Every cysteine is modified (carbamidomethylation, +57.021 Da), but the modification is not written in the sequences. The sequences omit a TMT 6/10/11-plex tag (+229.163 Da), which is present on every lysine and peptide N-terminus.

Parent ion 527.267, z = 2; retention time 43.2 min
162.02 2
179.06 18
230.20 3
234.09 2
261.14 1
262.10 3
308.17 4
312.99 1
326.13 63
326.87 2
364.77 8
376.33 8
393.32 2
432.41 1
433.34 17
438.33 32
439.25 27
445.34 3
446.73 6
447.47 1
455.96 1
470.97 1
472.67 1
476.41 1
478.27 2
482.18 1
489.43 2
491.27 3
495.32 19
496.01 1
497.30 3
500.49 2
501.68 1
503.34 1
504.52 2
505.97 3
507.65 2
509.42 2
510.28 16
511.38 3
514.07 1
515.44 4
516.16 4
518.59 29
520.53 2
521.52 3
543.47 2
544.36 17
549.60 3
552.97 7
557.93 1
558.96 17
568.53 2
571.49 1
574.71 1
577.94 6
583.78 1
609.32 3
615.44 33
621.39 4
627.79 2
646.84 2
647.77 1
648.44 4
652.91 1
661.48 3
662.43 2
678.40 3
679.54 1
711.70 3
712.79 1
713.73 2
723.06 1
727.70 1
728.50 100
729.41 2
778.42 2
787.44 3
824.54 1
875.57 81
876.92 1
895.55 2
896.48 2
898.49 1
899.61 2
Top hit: TNVALM[+15.9949]C, high
Modifications: oxidation on M6
Calculated mass: 1052.5197 Da
Share of listed intensity explained: 63%
Cleavages seen: 5 of 6
Protein match: U5 small nuclear ribonucleoprotein 200 kDa helicase (SNRNP200, O75643)
Measured neutral mass: 1052.519 Da
Specificity: one end was not made by the enzyme
Peak assignments:
728.50,b5
875.57,b6
326.13,y2
615.44,b4
518.59,p-H2O++
439.25,y3
179.06,y1
544.36,b3
510.28,y4
308.17,y2-H2O
445.34,b2
609.32,y5
511.38,y4 isotope
729.41,b5 isotope

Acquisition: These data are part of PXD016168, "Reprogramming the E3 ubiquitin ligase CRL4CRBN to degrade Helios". The biological source of the sample is Homo sapiens. Recorded for this sample: run type: fraction series; strain: Jurkat; material: cells; health: T-cell acute lymphoblastic leukemia cell line; time: 4 hours; tmt channels: vehicle (DMSO) x3, ALV1 1 µM, ALV2 1 µM; fraction: 24. Digestion was done with trypsin. Peptides were fragmented with CID and the spectra were recorded on Orbitrap Fusion Lumos. MS2 resolution: low (0.5 m/z tolerance).